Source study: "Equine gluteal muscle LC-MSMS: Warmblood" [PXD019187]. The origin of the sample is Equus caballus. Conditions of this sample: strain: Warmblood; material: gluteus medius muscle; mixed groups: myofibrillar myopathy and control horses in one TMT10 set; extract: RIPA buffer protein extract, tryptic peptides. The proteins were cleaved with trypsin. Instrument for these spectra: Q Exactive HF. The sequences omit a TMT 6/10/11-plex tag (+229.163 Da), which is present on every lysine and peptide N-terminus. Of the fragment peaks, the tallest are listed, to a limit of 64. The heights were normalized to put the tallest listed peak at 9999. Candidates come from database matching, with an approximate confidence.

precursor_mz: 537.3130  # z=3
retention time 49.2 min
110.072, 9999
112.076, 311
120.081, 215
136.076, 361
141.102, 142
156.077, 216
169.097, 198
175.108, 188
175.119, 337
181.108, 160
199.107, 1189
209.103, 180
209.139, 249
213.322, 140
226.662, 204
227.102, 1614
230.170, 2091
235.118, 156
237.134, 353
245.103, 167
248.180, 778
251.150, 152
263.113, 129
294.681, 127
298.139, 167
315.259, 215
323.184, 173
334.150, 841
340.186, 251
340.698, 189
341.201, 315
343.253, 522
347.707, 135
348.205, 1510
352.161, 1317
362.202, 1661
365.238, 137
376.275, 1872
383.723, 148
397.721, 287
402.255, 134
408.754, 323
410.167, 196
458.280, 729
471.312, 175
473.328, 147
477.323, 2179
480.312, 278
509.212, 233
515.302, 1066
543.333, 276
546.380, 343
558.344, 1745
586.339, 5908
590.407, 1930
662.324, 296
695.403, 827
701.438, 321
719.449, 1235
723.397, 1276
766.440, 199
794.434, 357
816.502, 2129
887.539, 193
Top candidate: LDGAHAPELTK
Confidence in the match: 99%
Runners-up: none
Modified residues: only the fixed ones; Molecular formula: C66[13C]8H122N16[15N]2O21; Precursor error: -4.3 ppm; Share of listed intensity explained: 79%; Bonds covered: 10 of 10; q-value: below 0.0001; Observed mass: 1608.917 Da
Peak assignments: imm. H (110.072), AP-CO internal (141.102), AP internal (169.097), AH-CO internal (181.108), PE-CO internal (199.107), AH internal (209.103), PE internal (227.102), whole tag (230.170), APE internal (298.139), a1 (315.259), PEL internal (340.186), b1 (343.253), b5++ (362.202), y1 (376.275), b6++ (397.721), y5++ (408.754), b2 (458.280), y2 (477.323), b3 (515.302), a4 (558.344), b4 (586.339), y3 (590.407), a5 (695.403), y4-H2O (701.438), y4 (719.449), b5 (723.397), a6 (766.440), b6 (794.434), y5 (816.502), y6 (887.539)